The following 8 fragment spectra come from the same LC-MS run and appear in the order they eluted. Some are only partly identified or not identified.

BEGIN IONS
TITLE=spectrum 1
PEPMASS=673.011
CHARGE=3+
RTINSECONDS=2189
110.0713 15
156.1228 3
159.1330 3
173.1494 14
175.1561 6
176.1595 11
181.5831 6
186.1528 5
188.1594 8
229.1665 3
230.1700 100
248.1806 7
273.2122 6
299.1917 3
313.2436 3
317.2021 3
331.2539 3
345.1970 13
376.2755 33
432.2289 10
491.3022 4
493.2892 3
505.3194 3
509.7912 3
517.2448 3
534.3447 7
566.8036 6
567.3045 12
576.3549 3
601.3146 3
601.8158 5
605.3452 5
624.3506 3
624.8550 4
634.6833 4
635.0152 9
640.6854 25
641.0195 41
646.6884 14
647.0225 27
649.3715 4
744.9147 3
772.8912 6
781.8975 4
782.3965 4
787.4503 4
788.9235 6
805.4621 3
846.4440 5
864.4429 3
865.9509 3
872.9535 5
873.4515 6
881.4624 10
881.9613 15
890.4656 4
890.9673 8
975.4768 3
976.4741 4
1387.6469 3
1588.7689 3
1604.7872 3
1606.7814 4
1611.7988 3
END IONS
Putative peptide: (+229.16)-SDNK(+229.16)NDS(+79.97)INDK(+229.16), probability 90%
Theoretical neutral mass: 2016.0133 Da | Bonds covered: 6 of 10 | Source protein: Uncharacterized protein (PF3D7_1312800, Q8IEJ4)
Peak annotations: 376.2755 -> y1, 491.3022 -> y2, 605.3452 -> y3, 317.2021 -> b1, 432.2289 -> b2, 566.8036 -> b6^2, 787.4503 -> y5-H3PO4, 601.3146 -> b7-H3PO4^2, 230.1700 -> tag ion, 601.8158 -> b7-H3PO4^2 13C

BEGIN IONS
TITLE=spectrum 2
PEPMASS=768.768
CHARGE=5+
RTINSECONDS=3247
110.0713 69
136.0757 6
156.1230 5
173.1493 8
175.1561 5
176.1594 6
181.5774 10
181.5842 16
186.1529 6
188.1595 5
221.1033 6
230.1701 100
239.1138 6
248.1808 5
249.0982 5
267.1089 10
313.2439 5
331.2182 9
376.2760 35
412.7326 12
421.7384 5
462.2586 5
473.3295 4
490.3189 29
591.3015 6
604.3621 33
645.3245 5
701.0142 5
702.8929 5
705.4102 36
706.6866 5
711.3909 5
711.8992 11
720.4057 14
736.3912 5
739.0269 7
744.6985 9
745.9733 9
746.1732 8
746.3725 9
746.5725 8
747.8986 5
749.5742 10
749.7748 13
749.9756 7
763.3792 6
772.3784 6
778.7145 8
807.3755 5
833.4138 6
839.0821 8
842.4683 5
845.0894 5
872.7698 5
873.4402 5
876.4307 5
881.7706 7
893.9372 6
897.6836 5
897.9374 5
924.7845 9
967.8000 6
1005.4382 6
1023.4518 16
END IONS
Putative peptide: (+229.16)-TMESETDK(+229.16)REHEANNTLS(+79.97)QEEHTNNK(+229.16), probability 50% / (+229.16)-TMESETDK(+229.16)REHEANNT(+79.97)LSQEEHTNNK(+229.16), probability 35%
The doubt is over which residue is modified.
Source protein: Uncharacterized protein (PF3D7_0621100, C6KT49)
Peak annotations (best match): 376.2760 -> y1, 490.3189 -> y2, 604.3621 -> y3, 705.4102 -> y4, 842.4683 -> y5, 421.7384 -> y5^2, 331.2182 -> b1, 462.2586 -> b2, 591.3015 -> b3, 807.3755 -> b5, 1023.4518 -> b7, 412.7326 -> y5-H2O^2, 1005.4382 -> b7-H2O, 110.0713 -> Imm-H, 230.1701 -> tag ion

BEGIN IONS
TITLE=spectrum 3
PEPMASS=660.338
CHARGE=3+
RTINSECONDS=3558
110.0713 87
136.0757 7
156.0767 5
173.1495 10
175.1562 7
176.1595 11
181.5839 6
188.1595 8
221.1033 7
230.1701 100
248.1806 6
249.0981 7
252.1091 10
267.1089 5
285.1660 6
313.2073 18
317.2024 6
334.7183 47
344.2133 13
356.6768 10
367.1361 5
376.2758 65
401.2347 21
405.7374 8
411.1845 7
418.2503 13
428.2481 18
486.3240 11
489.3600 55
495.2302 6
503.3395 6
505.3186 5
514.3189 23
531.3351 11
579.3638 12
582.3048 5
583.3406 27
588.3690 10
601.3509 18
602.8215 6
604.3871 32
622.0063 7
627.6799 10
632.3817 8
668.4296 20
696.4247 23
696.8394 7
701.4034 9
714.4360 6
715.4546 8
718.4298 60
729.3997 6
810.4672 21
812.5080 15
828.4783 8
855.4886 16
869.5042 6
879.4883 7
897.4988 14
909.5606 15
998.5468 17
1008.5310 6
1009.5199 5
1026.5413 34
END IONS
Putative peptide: (+229.16)-NGLSINS(+79.97)EHNDLK(+229.16), probability 95%
Theoretical neutral mass: 1977.9927 Da | Bonds covered: 11 of 12 | Source protein: Zinc finger protein, putative (PF3D7_1468900, Q8IKE8)
Peak annotations: 376.2758 -> y1, 489.3600 -> y2, 604.3871 -> y3, 718.4298 -> y4, 855.4886 -> y5, 428.2481 -> y5^2, 344.2133 -> b1, 401.2347 -> b2, 514.3189 -> b3, 601.3509 -> b4, 714.4360 -> b5, 828.4783 -> b6, 701.4034 -> y4-NH3, 583.3406 -> b4-H2O, 696.4247 -> b5-H2O, 810.4672 -> b6-H2O, 897.4988 -> b7-H3PO4, 1026.5413 -> b8-H3PO4, 582.3048 -> b9-H3PO4^2, 696.8394 -> b11-H3PO4^2, 486.3240 -> a3, 627.6799 -> p-H3PO4^3, 249.0981 -> int(EH-H2O), 252.1091 -> int(HN), 267.1089 -> int(EH), 367.1361 -> int(HND), 110.0713 -> Imm-H, 230.1701 -> tag ion

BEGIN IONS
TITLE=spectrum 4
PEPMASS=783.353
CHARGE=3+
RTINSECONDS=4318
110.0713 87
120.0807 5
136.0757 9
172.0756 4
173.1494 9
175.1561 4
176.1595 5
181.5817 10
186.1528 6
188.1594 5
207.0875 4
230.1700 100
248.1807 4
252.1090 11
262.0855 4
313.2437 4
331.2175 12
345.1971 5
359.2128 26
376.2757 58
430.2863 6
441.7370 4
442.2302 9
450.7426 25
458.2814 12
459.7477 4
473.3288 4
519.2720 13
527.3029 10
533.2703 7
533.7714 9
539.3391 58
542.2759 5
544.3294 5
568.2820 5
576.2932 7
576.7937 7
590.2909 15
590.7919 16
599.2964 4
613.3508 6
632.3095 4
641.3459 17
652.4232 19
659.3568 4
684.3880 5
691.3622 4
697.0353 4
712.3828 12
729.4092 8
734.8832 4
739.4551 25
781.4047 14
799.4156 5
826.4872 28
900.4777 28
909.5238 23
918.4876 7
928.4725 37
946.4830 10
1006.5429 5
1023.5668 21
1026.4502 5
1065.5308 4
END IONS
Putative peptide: (+229.16)-EVSNAS(+79.97)FHNM(+15.99)S(+79.97)SIYK(+229.16), probability 50% / (+229.16)-EVS(+79.97)NASFHNM(+15.99)S(+79.97)SIYK(+229.16), probability 40% / (+229.16)-EVS(+79.97)NAS(+79.97)FHNM(+15.99)SSIYK(+229.16), probability 5%
The doubt is over which residue is modified.
Source protein: Protein phosphatase PPM11, putative (PF3D7_1208900, Q8I5V9)
Peak annotations (best match): 376.2757 -> y1, 539.3391 -> y2, 652.4232 -> y3, 739.4551 -> y4, 359.2128 -> b1, 458.2814 -> b2, 659.3568 -> b4, 527.3029 -> b3-H2O, 641.3459 -> b4-H2O, 712.3828 -> b5-H2O, 799.4156 -> b6-H3PO4, 946.4830 -> b7-H3PO4, 1026.4502 -> b7-H2O, 542.2759 -> b8-H3PO4^2, 599.2964 -> b9-H3PO4^2, 331.2175 -> a1, 430.2863 -> a2, 252.1090 -> int(HN), 262.0855 -> int(NM(+15.99)), 110.0713 -> Imm-H, 120.0807 -> Imm-F, 136.0757 -> Imm-Y, 230.1700 -> tag ion

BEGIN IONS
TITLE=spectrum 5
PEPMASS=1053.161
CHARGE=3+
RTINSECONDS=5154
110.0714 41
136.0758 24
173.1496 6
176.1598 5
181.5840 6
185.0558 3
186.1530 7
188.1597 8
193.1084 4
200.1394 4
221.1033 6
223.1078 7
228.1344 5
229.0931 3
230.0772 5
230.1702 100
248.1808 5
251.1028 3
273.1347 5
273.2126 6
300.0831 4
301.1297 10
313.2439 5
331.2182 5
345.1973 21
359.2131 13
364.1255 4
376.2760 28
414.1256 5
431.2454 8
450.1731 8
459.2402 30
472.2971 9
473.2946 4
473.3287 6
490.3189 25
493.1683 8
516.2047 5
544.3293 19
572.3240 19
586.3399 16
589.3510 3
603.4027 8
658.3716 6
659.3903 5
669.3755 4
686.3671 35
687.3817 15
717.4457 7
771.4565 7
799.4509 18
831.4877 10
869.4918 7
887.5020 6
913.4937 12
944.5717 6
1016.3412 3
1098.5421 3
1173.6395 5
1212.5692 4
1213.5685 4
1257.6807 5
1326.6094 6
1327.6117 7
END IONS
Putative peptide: (+229.16)-DNINLNS(+79.97)DDNIYHM(+15.99)NDINNINK(+229.16), probability 95%
Theoretical neutral mass: 3156.4589 Da | Bonds covered: 13 of 21 | Source protein: Tubby domain-containing protein, putative (PF3D7_1406100, Q8IM33)
Peak annotations: 376.2760 -> y1, 490.3189 -> y2, 603.4027 -> y3, 717.4457 -> y4, 831.4877 -> y5, 944.5717 -> y6, 1173.6395 -> y8, 345.1973 -> b1, 459.2402 -> b2, 572.3240 -> b3, 686.3671 -> b4, 799.4509 -> b5, 913.4937 -> b6, 473.2946 -> y2-NH3, 1212.5692 -> b9-H3PO4, 1326.6094 -> b10-H3PO4, 431.2454 -> a2, 544.3293 -> a3, 658.3716 -> a4, 771.4565 -> a5, 200.1394 -> int(NI-CO), 228.1344 -> int(NI), 229.0931 -> int(NN), 230.0772 -> int(DN), 273.1347 -> int(YH-CO), 301.1297 -> int(YH), 110.0714 -> Imm-H, 136.0758 -> Imm-Y, 230.1702 -> tag ion, 1213.5685 -> b9-H3PO4 13C, 1327.6117 -> b10-H3PO4 13C

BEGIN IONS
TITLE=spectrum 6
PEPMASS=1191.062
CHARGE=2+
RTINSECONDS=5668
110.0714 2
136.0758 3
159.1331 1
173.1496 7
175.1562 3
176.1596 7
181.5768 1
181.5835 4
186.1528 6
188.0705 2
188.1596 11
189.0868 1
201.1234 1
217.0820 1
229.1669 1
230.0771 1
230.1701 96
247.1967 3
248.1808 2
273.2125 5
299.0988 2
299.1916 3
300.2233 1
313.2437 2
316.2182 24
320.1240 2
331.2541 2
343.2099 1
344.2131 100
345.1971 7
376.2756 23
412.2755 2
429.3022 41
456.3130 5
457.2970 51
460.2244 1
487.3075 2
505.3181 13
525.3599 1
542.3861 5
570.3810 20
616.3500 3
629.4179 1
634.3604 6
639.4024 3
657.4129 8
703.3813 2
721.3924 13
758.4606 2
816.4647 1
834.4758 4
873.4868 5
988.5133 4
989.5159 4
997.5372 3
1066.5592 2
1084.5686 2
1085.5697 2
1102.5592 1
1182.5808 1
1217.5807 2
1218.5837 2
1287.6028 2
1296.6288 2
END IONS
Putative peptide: (+229.16)-NIISTDDNDS(+79.97)YLSEEK(+229.16), probability 99%
Theoretical neutral mass: 2380.1089 Da | Bonds covered: 15 of 15 | Source protein: SAP domain-containing protein, putative (PF3D7_0912500, C0H535)
Peak annotations: 376.2756 -> y1, 505.3181 -> y2, 634.3604 -> y3, 721.3924 -> y4, 834.4758 -> y5, 997.5372 -> y6, 344.2131 -> b1, 457.2970 -> b2, 570.3810 -> b3, 657.4129 -> b4, 758.4606 -> b5, 873.4868 -> b6, 988.5133 -> b7, 1102.5592 -> b8, 1217.5807 -> b9, 487.3075 -> y2-H2O, 616.3500 -> y3-H2O, 703.3813 -> y4-H2O, 816.4647 -> y5-H2O, 1066.5592 -> y7-H3PO4, 639.4024 -> b4-H2O, 316.2182 -> a1, 429.3022 -> a2, 542.3861 -> a3, 629.4179 -> a4, 189.0868 -> int(ST), 201.1234 -> int(IS), 217.0820 -> int(TD), 230.0771 -> int(DN), 136.0758 -> Imm-Y, 230.1701 -> tag ion, 989.5159 -> b7 13C, 1218.5837 -> b9 13C

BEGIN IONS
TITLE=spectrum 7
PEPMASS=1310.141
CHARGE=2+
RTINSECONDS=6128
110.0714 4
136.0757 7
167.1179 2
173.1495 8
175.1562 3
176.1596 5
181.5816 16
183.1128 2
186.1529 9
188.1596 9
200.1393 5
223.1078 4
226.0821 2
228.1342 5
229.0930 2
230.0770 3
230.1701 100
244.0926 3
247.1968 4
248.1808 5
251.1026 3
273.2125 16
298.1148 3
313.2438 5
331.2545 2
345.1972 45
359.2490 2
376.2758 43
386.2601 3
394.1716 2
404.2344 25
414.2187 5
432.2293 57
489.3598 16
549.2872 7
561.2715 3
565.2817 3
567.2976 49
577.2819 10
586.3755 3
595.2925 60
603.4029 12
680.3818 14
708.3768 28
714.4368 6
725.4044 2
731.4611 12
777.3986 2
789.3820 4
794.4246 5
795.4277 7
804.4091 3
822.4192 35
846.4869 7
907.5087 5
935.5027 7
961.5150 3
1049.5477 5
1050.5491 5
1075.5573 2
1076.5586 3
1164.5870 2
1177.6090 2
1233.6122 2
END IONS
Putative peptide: (+229.16)-DSYININNS(+79.97)LTNDDQNLK(+229.16), probability 60% / (+229.16)-DSYININNSLT(+79.97)NDDQNLK(+229.16), probability 40%
The doubt is over which residue is modified.
Source protein: non-specific serine/threonine protein kinase (PF3D7_0302100, O77306)
Peak annotations (best match): 376.2758 -> y1, 489.3598 -> y2, 603.4029 -> y3, 731.4611 -> y4, 846.4869 -> y5, 961.5150 -> y6, 1075.5573 -> y7, 345.1972 -> b1, 432.2293 -> b2, 595.2925 -> b3, 708.3768 -> b4, 822.4192 -> b5, 935.5027 -> b6, 1049.5477 -> b7, 359.2490 -> y1-NH3, 586.3755 -> y3-NH3, 714.4368 -> y4-NH3, 414.2187 -> b2-H2O, 577.2819 -> b3-H2O, 804.4091 -> b5-H2O, 404.2344 -> a2, 567.2976 -> a3, 680.3818 -> a4, 794.4246 -> a5, 907.5087 -> a6, 200.1393 -> int(IN-CO), 223.1078 -> int(SY-CO), 228.1342 -> int(IN), 229.0930 -> int(NN), 230.0770 -> int(ND), 244.0926 -> int(DQ), 251.1026 -> int(SY), 136.0757 -> Imm-Y, 230.1701 -> tag ion, 1050.5491 -> b7 13C, 1076.5586 -> y7 13C

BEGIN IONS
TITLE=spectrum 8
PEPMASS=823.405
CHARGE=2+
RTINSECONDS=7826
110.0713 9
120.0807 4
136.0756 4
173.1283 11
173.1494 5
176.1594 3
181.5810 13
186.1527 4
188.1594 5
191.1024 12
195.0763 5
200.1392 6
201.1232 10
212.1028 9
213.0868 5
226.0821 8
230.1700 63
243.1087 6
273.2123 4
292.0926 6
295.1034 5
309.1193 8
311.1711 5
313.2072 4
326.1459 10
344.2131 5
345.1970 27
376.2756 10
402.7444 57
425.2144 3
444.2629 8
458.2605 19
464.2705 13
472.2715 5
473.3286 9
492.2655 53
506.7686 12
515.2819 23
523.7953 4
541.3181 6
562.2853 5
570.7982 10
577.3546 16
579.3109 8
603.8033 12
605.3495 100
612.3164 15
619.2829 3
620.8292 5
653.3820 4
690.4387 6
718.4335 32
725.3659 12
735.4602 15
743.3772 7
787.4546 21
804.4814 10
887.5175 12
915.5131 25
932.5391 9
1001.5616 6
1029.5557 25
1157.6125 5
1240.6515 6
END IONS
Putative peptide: (+229.16)-DFLLS(+79.97)QNQTVTA, probability 99%
Theoretical neutral mass: 1644.7963 Da | Bonds covered: 5 of 11 | Source protein: Small ribosomal subunit protein eS12 (RPS12, O97249)
Peak annotations: 191.1024 -> y2, 345.1970 -> b1, 492.2655 -> b2, 605.3495 -> b3, 718.4335 -> b4, 787.4546 -> b5-H3PO4, 915.5131 -> b6-H3PO4, 1029.5557 -> b7-H3PO4, 1157.6125 -> b8-H3PO4, 464.2705 -> a2, 577.3546 -> a3, 690.4387 -> a4, 173.1283 -> int(TV-CO), 201.1232 -> int(TV), 243.1087 -> int(QN), 120.0807 -> Imm-F, 230.1700 -> tag ion

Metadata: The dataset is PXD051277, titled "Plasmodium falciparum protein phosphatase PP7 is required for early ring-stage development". Organism(s): Plasmodium falciparum 3D7. Protease used: trypsin. Peptides were fragmented with HCD and the spectra were recorded on Orbitrap Eclipse.